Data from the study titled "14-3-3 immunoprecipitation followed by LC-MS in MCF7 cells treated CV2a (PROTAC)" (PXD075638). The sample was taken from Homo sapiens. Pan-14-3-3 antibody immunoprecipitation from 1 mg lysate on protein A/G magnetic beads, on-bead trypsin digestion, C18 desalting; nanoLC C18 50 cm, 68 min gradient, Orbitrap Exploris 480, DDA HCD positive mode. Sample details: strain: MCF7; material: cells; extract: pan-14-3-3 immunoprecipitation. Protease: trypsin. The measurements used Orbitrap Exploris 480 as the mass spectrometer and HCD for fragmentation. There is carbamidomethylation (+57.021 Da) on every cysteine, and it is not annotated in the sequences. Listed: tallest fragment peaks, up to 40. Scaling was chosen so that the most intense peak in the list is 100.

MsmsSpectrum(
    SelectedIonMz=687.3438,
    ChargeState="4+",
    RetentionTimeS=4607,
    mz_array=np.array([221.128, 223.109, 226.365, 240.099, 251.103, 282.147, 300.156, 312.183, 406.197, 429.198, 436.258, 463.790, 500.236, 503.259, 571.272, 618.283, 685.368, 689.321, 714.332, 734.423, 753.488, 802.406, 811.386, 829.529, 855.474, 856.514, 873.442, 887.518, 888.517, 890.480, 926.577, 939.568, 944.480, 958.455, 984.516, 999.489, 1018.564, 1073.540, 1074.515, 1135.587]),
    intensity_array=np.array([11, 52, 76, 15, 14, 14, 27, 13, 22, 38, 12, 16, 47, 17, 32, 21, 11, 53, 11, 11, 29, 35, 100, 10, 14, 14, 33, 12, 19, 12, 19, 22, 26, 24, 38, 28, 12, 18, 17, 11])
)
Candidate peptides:
  SYLIHAGLEPLTFTNMFPSWEHR, good, 90%
Formula: C128H184N32O34S
Share of listed intensity explained: 32%
Backbone bonds with an ion: 7 of 22
Residues the ladder does not order: S1-Y2, L3-A6, G7-L8, P10-M16, S19-R23
Annotated peaks:
223.109  a2
251.103  b2
282.147  GLE-18 internal
300.156  GLE internal
406.197  y6^2
685.368  b6
714.332  y5
811.386  y6
855.474  b8
958.455  y7
984.516  b9